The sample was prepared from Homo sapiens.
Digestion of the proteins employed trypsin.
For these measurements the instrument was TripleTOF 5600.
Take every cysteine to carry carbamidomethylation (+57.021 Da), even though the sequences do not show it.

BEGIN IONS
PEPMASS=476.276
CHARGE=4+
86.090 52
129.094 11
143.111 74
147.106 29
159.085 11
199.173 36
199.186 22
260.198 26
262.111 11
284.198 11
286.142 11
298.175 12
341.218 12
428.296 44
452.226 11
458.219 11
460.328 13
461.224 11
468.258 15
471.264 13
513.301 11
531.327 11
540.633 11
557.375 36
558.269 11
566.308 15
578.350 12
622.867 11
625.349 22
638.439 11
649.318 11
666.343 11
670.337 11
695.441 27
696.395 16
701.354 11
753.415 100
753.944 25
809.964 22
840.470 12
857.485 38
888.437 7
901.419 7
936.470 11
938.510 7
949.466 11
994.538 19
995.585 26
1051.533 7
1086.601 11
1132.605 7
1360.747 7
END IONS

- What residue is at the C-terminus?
  Lysine, K.

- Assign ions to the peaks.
  y2 +LK 260.198, y5 +PSL 557.375, y7 +NW 857.485, y8 +H 994.538, y9(2+) +H 566.308, y11(2+) +FI 696.395, y12(2+) +N 753.415, b3 +GLL 284.198, y7-17 840.470, internal-PSL 298.175, internal-LIN 341.218

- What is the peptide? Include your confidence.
  #1 GLLINFIHHNWPSLLK, very high